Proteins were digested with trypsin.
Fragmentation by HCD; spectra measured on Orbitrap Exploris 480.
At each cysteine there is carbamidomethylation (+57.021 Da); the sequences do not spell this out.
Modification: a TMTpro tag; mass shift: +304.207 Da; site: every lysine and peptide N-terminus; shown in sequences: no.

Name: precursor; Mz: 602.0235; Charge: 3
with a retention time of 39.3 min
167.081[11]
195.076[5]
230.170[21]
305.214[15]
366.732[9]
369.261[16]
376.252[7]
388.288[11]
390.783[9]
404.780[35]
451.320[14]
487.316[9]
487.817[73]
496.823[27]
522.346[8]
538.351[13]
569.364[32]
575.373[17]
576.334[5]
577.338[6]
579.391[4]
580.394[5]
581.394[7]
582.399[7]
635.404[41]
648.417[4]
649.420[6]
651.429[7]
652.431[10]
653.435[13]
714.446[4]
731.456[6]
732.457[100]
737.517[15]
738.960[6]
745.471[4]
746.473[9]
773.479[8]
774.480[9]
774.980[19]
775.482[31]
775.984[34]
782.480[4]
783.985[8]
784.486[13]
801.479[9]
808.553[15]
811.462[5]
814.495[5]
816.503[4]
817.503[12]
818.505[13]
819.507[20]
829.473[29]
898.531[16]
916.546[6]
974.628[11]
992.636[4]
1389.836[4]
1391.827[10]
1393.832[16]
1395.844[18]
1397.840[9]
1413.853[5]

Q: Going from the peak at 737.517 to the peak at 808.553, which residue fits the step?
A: The peaks are 71.036 apart, matching alanine (A) with residue mass 71.037.

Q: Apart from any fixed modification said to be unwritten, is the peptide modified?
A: Yes, phosphorylation on S4.

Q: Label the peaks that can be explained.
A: {"451.32": "y1", "538.35": "y2", "635.40": "y3", "732.46": "y4", "366.73": "y4 2+", "737.52": "b1", "369.26": "b1 2+", "808.55": "b2", "404.78": "b2 2+", "714.45": "y4-H2O", "801.48": "y5-H3PO4", "898.53": "y6-H3PO4", "974.63": "b4-H3PO4", "487.82": "b4-H3PO4 2+", "569.36": "precursor-H3PO4 3+", "305.21": "tag ion"}

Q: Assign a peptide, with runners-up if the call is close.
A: KAPS[Phospho]PPSK - firm, 99%